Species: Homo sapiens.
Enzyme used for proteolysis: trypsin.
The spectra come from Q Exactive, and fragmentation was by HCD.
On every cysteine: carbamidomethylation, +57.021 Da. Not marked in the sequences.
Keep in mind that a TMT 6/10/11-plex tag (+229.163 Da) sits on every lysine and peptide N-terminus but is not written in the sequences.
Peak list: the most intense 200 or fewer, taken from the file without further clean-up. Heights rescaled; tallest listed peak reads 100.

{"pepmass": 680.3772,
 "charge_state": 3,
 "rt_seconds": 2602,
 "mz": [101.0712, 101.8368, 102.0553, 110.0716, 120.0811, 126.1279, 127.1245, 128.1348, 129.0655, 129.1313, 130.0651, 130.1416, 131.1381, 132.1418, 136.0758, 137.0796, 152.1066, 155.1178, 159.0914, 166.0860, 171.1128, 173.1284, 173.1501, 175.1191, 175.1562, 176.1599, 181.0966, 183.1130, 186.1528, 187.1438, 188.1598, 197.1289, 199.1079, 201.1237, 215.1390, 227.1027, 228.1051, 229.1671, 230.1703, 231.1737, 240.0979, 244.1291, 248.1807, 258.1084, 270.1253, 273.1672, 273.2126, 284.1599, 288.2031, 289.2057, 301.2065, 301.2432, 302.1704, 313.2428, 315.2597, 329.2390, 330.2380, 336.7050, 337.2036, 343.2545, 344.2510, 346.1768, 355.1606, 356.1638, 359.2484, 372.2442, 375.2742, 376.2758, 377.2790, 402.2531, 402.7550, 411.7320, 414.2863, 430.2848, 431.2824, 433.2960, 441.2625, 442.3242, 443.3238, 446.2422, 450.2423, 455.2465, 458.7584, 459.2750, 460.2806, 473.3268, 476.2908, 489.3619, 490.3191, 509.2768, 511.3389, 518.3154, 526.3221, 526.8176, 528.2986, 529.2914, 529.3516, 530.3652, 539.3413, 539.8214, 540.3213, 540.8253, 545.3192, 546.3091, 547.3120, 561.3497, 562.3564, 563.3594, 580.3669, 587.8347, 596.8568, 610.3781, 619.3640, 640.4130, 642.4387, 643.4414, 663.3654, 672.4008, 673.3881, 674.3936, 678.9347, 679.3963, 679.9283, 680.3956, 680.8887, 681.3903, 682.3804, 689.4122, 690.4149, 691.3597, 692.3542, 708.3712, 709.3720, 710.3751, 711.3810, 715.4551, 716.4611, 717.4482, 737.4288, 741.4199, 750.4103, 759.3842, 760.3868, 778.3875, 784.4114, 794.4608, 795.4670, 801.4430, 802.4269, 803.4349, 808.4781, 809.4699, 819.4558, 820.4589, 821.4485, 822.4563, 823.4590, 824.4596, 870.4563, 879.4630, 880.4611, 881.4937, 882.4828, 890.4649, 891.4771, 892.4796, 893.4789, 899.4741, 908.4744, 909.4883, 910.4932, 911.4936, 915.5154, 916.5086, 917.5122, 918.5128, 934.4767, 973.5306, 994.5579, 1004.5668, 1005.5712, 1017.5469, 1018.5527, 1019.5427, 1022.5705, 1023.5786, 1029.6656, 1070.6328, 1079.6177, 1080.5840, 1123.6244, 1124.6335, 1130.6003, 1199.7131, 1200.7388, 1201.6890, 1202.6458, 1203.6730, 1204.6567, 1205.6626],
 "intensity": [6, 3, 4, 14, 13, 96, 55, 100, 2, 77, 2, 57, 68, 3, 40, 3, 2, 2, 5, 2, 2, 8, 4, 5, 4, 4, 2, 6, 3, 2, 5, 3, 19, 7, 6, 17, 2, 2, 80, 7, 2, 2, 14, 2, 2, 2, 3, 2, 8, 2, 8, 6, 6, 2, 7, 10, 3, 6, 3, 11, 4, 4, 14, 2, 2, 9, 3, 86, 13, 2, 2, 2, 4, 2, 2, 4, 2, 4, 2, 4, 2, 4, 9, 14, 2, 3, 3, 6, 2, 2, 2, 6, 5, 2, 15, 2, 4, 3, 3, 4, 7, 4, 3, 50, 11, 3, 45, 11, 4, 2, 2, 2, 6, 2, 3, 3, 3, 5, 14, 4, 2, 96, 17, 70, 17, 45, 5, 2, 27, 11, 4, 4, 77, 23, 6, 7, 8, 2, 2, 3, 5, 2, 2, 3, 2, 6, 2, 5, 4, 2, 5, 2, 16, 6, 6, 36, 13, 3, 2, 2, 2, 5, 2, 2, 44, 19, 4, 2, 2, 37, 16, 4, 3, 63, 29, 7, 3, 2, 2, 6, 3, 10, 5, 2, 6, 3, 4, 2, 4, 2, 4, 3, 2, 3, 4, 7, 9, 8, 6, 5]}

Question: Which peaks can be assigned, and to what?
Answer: 376.2758 is y1 | 562.3564 is y2 | 690.4149 is y3 | 819.4558 is y4 | 916.5086 is y5 | 458.7584 is y5²⁺ | 509.2768 is y6²⁺ | 301.2065 is b1 | 372.2442 is b2 | 459.2750 is b3 | 546.3091 is b4 | 709.3720 is b5 | 822.4563 is b6 | 909.4883 is b7 | 1022.5705 is b8 | 1123.6244 is b9 | 359.2484 is y1-NH3 | 273.1672 is y2-NH3²⁺ | 672.4008 is y3-H2O | 673.3881 is y3-NH3 | 801.4430 is y4-H2O | 802.4269 is y4-NH3 | 899.4741 is y5-NH3 | 450.2423 is y5-NH3²⁺ | 441.2625 is b3-H2O | 528.2986 is b4-H2O | 691.3597 is b5-H2O | 891.4771 is b7-H2O | 1004.5668 is b8-H2O | 273.2126 is a1 | 344.2510 is a2 | 431.2824 is a3 | 518.3154 is a4 | 794.4608 is a6 | 881.4937 is a7 | 171.1128 is TP-CO internal | 173.1284 is LS-CO internal | 181.0966 is TP-H2O internal | 183.1130 is LS-H2O internal | 187.1438 is LT-CO internal | 197.1289 is LT-H2O internal | 199.1079 is TP internal | 201.1237 is LS internal | 215.1390 is LT internal | 227.1027 is PE internal | 240.0979 is EQ-H2O internal | 258.1084 is EQ internal | 284.1599 is SLT-H2O internal | 302.1704 is SLT internal | 355.1606 is PEQ internal | 101.0712 is imm Q | 102.0553 is imm E | 136.0758 is imm Y | 159.0914 is imm W | 230.1703 is tag ion | 126.1279 is reporter ion | 127.1245 is reporter ion | 128.1348 is reporter ion | 129.1313 is reporter ion | 130.1416 is reporter ion | 131.1381 is reporter ion | 132.1418 is reporter ion M+1 | 137.0796 is imm Y M+1 | 228.1051 is PE internal M+1 | 231.1737 is tag ion M+1 | 356.1638 is PEQ internal M+1 | 377.2790 is y1 M+1 | 460.2806 is b3 M+1 | 547.3120 is b4 M+1 | 563.3594 is y2 M+1 | 674.3936 is y3-NH3 M+1 | 710.3751 is b5 M+1 | 711.3810 is b5 M+2 | 795.4670 is a6 M+1 | 803.4349 is y4-NH3 M+1 | 820.4589 is y4 M+1 | 823.4590 is b6 M+1 | 824.4596 is b6 M+2 | 892.4796 is b7-H2O M+1 | 893.4789 is b7-H2O M+2 | 910.4932 is b7 M+1 | 911.4936 is b7 M+2 | 917.5122 is y5 M+1 | 918.5128 is y5 M+2 | 1005.5712 is b8-H2O M+1 | 1023.5786 is b8 M+1 | 1124.6335 is b9 M+1

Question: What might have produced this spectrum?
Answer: AASSYLSLTPEQWK
Confidence: near certain

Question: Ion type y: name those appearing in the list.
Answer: y1, y2, y3, y4, y5 and y6.

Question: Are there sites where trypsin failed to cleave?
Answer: No site was missed.

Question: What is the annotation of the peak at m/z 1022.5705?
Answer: The peak at m/z 1022.5705 is the ion b8, which here means the first 8 residues (AASSYLSL), charge 1+.

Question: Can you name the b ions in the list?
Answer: b1, b2, b3, b4, b5, b6, b7, b8 and b9.